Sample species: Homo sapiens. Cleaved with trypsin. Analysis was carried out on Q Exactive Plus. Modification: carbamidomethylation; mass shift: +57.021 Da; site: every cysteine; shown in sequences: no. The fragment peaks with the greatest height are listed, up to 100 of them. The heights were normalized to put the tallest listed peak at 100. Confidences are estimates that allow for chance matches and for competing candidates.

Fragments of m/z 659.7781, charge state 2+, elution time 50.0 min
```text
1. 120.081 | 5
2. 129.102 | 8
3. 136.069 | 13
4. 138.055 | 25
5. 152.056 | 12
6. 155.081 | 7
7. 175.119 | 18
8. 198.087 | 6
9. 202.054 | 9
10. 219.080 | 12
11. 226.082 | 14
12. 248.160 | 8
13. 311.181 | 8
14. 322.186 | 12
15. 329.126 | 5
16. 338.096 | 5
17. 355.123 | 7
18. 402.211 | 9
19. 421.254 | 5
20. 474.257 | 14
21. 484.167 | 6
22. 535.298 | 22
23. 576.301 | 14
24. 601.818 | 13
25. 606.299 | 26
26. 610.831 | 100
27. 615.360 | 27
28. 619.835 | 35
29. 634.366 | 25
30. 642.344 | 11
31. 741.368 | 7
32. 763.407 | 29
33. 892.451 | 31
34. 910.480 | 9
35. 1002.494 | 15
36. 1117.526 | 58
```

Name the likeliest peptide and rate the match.
MS(ph)QEEVNVFR - very strong, 99%

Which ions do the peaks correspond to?
immonium F: 120.081
y1: 175.119
y2: 322.186
b3-98: 329.126
y3: 421.254
y4: 535.298
y5: 634.366
y6: 763.407
y7: 892.451
y8-18: 1002.494

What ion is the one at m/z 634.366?
The signal at m/z 634.366 is annotated y5: the last 5 residues (VNVFR), charge 1+.

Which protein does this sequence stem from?
Probable ATP-dependent RNA helicase DDX46 (DDX46, Q7L014), residues 345 to 354.

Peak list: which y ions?
y1, y2, y3, y4, y5, y6 and y7.

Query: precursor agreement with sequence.
From the calculated m/z, 659.7785, an error of -0.6 ppm follows.